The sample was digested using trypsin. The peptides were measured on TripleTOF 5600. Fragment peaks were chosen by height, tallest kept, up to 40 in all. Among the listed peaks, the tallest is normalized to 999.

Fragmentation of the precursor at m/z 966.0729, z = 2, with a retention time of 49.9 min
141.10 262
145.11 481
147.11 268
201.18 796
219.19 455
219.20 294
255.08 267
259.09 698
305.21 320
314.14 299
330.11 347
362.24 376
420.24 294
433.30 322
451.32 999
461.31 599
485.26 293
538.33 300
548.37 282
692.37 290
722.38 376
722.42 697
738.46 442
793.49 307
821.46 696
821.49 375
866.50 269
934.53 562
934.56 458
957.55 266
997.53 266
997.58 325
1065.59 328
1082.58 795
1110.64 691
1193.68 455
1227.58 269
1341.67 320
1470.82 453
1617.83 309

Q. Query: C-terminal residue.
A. Lysine (K)

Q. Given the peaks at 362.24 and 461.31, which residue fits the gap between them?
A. It works out to 99.07, which fits valine (V) (residue mass 99.07).

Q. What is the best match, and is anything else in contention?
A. [+304.2054]-GVFNVLMQSISK[+304.2054]
Match probability: 0.99
Other candidates: nothing close

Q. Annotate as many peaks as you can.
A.
| m/z | ion |
|---|---|
| 305.21 | intact tag |
| 362.24 | b1 |
| 433.30 | a2 |
| 451.32 | y1 |
| 461.31 | b2 |
| 722.42 | b4 |
| 738.46 | y4 |
| 793.49 | a5 |
| 821.49 | b5 |
| 934.56 | b6 |
| 957.55 | p-NH3++ |
| 997.58 | y6 |
| 1065.59 | b7 |
| 1110.64 | y7 |
| 1193.68 | b8 |
| 1470.82 | y10 |